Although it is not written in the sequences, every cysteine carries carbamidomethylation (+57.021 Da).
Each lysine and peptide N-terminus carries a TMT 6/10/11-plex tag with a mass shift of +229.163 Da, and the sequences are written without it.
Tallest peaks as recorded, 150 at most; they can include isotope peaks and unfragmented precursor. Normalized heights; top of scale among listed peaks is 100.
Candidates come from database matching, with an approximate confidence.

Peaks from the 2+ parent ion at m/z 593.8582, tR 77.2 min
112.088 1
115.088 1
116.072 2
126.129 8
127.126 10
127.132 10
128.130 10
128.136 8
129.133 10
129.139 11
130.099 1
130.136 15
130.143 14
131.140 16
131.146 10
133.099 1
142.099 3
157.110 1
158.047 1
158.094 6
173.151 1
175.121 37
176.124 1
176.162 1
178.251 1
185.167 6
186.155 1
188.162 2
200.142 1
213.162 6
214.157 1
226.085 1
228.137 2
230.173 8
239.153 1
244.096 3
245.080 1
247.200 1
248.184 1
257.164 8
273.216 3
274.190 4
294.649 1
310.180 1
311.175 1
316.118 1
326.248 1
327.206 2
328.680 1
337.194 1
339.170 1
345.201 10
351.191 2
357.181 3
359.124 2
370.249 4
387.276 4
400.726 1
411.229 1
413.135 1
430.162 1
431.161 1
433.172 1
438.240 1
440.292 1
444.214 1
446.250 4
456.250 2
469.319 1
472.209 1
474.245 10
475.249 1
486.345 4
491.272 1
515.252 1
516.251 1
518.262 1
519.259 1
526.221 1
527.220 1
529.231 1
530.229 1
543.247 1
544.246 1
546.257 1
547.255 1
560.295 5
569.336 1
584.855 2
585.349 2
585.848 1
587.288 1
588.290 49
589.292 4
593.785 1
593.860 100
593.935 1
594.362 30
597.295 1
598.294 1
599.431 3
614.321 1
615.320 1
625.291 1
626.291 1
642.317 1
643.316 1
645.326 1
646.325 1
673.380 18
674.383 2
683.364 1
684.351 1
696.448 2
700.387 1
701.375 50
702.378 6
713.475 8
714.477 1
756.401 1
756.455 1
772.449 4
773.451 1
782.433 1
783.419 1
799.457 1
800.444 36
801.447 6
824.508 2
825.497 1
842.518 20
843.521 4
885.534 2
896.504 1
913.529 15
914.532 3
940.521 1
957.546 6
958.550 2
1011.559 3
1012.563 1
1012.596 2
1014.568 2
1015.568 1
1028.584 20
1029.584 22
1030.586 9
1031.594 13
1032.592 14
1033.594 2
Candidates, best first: {"DENIVLVR": 0.99}
Formula: C49[13C]4H92N13[15N]O16
Theoretical neutral mass: 1185.6920 Da
Explained intensity: 80%
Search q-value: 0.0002
Protein match: 4-phytase (Dhaf_0453, B8G1Z7)
Position in protein: 218-225
Stretches of unproven order: none
Peak labels:
593.86 → precursor^2
701.38 → b4
588.29 → b3
175.12 → y1
800.44 → b5
594.36 → precursor^2 M+1
842.52 → y7
673.38 → a4
131.14 → tag reporter
130.14 → tag reporter
913.53 → b6
130.14 → tag reporter
129.14 → tag reporter
128.13 → tag reporter
131.15 → tag reporter
345.20 → b1
127.13 → tag reporter
127.13 → tag reporter
474.25 → b2
129.13 → tag reporter
126.13 → tag reporter
128.14 → tag reporter
713.48 → y6
257.16 → y2-NH3
230.17 → whole tag
702.38 → b4 M+1
185.17 → internal IV-CO
158.09 → y1-NH3
801.45 → b5 M+1
213.16 → internal IV
560.30 → a3
446.25 → a2
486.35 → y4
274.19 → y2
843.52 → y7 M+1
387.28 → y3
370.25 → y3-NH3
772.45 → a5
589.29 → b3 M+1
599.43 → y5
357.18 → internal ENI
914.53 → b6 M+1
244.10 → internal EN
696.45 → y6-NH3
327.21 → internal NIV
674.38 → a4 M+1
584.86 → precursor-H2O^2
585.35 → precursor-NH3^2
228.14 → internal NI
456.25 → internal ENIV
824.51 → y7-H2O
885.53 → a6
1012.60 → b7
200.14 → internal NI-CO
714.48 → y6 M+1
339.17 → internal ENI-H2O
157.11 → y1-H2O
783.42 → b5-NH3
226.09 → internal EN-H2O
469.32 → y4-NH3
112.09 → imm R-NH3
176.12 → y1 M+1
683.36 → b4-H2O
440.29 → internal NIVL
782.43 → b5-H2O
825.50 → y7-NH3
684.35 → b4-NH3
896.50 → b6-NH3
773.45 → a5 M+1
475.25 → b2 M+1
326.25 → internal IVL
585.85 → precursor-NH3^2 M+1

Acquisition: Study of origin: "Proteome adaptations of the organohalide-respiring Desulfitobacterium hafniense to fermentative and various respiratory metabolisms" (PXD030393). Sample origin: Desulfitobacterium hafniense DCB-2. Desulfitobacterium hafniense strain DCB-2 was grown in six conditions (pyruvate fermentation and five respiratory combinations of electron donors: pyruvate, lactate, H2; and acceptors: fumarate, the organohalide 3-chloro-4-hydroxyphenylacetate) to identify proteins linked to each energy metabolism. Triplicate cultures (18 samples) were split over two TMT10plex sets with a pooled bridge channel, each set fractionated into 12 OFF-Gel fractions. The sample: strain: DCB-2; material: cells; extract: OFF-Gel peptide fraction; fraction: 01. Peptides were produced with trypsin as the protease. These are HCD spectra acquired on Orbitrap Fusion Lumos.